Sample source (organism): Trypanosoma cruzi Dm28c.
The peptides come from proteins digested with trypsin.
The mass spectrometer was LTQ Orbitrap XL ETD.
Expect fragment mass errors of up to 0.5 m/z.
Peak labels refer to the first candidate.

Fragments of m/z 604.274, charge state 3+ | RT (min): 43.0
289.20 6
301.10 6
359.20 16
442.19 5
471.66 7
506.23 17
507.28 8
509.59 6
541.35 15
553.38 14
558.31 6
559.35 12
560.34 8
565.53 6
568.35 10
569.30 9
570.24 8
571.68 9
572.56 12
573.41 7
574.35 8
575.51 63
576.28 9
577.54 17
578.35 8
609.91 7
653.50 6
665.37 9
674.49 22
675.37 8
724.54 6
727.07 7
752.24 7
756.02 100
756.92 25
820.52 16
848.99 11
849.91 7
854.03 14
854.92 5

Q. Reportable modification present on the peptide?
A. Affirmative: oxidation on M12.

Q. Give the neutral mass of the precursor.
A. In daltons, 1809.800, from (m/z − 1.00728) × 3.

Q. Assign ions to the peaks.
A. b3 (301.10), y3 (359.20), y4 (506.23), y4 isotope (507.28), y9++ (553.38), y10++ (609.91), b11++ (653.50), y11-H2O++ (665.37), y11++ (674.49), b12++ (727.07), y6 (752.24), y12++ (756.02), y13++ (820.52), y14++ (848.99)

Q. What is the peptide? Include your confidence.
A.
1) NGEYELSHEFVM[Oxidation]PSR (confidence 99%)

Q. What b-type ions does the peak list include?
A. b3, b11 and b12.